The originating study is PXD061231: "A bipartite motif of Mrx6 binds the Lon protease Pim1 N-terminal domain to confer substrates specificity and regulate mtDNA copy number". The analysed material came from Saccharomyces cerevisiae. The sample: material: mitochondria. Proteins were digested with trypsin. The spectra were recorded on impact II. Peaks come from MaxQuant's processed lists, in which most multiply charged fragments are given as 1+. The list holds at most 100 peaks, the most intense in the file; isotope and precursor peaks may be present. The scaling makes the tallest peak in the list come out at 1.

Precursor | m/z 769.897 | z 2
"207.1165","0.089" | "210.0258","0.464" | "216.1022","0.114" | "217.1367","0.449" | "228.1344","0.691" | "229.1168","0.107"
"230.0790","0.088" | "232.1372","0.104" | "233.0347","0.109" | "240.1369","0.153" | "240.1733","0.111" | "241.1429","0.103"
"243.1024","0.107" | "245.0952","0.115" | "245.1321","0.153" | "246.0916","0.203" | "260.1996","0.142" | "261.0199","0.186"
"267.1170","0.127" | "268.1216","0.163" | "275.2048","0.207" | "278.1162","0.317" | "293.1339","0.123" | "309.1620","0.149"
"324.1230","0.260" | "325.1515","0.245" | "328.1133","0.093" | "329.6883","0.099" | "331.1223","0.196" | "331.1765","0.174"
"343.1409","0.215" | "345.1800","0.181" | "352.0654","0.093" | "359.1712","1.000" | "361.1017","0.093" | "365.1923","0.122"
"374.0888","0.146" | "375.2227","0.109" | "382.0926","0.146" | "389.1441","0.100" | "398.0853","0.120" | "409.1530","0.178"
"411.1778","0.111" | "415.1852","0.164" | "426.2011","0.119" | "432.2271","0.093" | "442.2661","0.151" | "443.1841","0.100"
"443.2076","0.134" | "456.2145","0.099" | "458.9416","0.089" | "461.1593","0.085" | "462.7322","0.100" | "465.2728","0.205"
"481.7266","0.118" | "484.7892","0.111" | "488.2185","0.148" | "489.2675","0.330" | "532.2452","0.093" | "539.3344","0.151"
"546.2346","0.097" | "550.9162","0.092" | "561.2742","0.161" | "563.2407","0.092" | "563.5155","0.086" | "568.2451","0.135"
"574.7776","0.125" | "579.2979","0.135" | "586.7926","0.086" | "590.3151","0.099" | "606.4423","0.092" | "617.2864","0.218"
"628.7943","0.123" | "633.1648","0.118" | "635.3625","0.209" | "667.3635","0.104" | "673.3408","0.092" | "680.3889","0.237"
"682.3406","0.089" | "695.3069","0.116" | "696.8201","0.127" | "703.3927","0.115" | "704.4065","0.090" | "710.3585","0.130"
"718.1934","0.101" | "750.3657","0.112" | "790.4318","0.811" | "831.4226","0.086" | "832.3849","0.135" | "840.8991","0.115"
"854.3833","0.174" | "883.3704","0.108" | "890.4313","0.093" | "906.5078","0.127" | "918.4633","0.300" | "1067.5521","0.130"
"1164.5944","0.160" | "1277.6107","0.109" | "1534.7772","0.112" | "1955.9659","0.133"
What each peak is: 217.1367 is a2 | 245.1321 is b2 | 260.1996 is y2 | 331.1223 is int TND | 331.1765 is a3 | 359.1712 is b3 | 375.2227 is y3 | 489.2675 is y4 | 590.3151 is y5 | 703.3927 is y6 | 790.4318 is y7 | 1067.5521 is y9 | 1164.5944 is b10
ID: LMNINYSLTNDLK
Reliability: 99%
PTMs: none
Monoisotopic mass: 1537.7810 Da
Matched intensity: 24%
Bonds covered: 9 of 12
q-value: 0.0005
Neutral mass: 1537.779 Da